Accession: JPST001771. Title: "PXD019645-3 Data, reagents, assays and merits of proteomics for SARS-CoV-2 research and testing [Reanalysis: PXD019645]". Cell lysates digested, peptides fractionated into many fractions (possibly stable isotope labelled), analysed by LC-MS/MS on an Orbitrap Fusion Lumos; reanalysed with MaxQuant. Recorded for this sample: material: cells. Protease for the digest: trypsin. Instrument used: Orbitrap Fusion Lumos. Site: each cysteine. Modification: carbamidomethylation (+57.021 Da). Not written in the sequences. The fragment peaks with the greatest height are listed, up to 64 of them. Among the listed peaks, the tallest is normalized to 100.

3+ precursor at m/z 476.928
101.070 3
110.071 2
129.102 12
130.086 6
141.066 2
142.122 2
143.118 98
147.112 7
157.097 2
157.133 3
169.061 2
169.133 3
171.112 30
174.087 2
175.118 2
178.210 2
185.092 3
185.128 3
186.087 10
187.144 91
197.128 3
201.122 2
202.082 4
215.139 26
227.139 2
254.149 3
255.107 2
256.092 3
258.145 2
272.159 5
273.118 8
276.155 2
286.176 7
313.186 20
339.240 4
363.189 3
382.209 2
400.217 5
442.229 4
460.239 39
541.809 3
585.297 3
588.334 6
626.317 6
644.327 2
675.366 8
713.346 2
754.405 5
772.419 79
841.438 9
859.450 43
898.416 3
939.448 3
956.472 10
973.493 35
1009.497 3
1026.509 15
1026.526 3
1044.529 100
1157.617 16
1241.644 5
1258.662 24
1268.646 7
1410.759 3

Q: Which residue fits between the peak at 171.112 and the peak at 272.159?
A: The distance between the peaks is 101.047, which fits the residue mass of threonine (T), 101.048.

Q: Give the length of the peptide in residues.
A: Length: 14 residues.

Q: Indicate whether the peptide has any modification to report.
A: No, nothing to report.

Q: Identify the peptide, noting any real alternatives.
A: AVTIANSPSKPSEK - 0.99

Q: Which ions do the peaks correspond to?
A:
129.102: y1-18
130.086: y1-17
143.118: a2
147.112: y1
157.097: internal SP-28
157.133: internal IA-28
171.112: b2
174.087: internal NS-28
185.092: internal SP
185.128: internal IA
186.087: internal AN
187.144: internal TI-28
197.128: internal TI-18
201.122: internal VT
202.082: internal NS
215.139: internal TI
254.149: b3-18
255.107: internal ANS-18
258.145: y2-18
272.159: b3
273.118: internal ANS
276.155: y2
286.176: internal TIA
313.186: internal PSK
363.189: y3
400.217: internal TIAN
442.229: y4-18
460.239: y4
588.334: y5
626.317: internal PSKPSE
675.366: y6
754.405: b8
772.419: y7
841.438: b9
859.450: y8
956.472: y9-17
973.493: y9
1026.526: y10-18
1044.529: y10
1157.617: y11
1241.644: y12-17
1258.662: y12

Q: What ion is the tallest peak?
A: For m/z 1044.529, the assignment is y10: the last 10 residues (ANSPSKPSEK), charge 1+.

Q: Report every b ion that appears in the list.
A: b2, b3, b8 and b9.